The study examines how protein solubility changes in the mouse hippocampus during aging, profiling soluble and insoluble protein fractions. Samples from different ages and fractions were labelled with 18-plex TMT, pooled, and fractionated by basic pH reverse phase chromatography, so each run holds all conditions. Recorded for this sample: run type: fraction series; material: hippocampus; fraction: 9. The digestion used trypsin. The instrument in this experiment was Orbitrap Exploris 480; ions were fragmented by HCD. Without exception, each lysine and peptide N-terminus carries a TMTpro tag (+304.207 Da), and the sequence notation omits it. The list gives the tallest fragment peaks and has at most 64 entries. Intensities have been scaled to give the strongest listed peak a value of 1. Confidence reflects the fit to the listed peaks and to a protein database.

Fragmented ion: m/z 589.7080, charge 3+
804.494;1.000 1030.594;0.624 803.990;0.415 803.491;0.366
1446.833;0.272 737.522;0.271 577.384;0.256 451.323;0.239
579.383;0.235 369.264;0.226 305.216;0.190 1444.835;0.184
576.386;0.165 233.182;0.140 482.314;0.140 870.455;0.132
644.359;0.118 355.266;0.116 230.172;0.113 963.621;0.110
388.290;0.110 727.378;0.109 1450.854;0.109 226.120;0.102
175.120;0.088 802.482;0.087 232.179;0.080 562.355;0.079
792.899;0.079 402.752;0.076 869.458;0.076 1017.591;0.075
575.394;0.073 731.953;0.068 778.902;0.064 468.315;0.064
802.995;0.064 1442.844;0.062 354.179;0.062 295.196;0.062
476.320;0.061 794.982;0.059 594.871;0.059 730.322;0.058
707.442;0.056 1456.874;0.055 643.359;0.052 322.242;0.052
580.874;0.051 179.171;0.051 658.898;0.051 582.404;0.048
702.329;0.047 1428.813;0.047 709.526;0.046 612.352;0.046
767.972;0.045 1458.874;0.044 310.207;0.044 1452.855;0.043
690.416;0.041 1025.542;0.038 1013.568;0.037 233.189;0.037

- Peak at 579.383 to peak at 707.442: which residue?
  A gap of 128.059 fits glutamine (Q), residue mass 128.059.

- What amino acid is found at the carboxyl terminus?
  Residue: lysine (K).

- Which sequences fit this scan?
  KPEPQQK (99%)

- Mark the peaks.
  y(1) = 451.323, y(2) = 579.383, y(3) = 707.442, y(4) = 804.494, y(4)++ = 402.752, y(6) = 1030.594, b(1) = 737.522, b(1)++ = 369.264, b(3) = 963.621, b(3)++ = 482.314, b(5)++ = 594.871, b(6)++ = 658.898, y(2)-NH3 = 562.355, y(3)-NH3 = 690.416, y(6)-NH3 = 1013.568, a(1) = 709.526, internal PQ = 226.120, internal PQQ = 354.179, intact tag = 305.216